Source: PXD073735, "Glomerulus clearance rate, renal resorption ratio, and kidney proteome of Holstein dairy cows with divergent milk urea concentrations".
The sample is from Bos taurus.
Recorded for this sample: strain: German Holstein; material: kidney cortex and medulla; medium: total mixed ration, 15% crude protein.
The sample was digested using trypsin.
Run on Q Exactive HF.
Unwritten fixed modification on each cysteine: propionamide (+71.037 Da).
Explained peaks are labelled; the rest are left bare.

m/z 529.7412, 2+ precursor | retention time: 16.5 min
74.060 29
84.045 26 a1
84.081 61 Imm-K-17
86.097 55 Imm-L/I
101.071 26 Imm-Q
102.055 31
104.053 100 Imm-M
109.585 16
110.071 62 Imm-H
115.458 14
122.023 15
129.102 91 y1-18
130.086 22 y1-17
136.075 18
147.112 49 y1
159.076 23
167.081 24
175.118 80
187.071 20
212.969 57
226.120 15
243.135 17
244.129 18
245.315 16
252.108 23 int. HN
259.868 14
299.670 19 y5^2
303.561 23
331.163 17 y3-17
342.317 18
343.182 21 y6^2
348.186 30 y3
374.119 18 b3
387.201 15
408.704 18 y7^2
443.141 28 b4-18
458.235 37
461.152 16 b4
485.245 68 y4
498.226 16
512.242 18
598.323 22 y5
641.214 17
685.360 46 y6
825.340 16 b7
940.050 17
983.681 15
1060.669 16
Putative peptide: [Gln->pyro-Glu]-QMMSIHNSK (0.99)
Mods: cyclisation to pyroglutamate on the N-terminus; Calculated monoisotopic mass: 1057.4685 Da; Mass error: -0.6 ppm; Explained intensity: 58%; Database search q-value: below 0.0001; Neutral mass: 1057.468 Da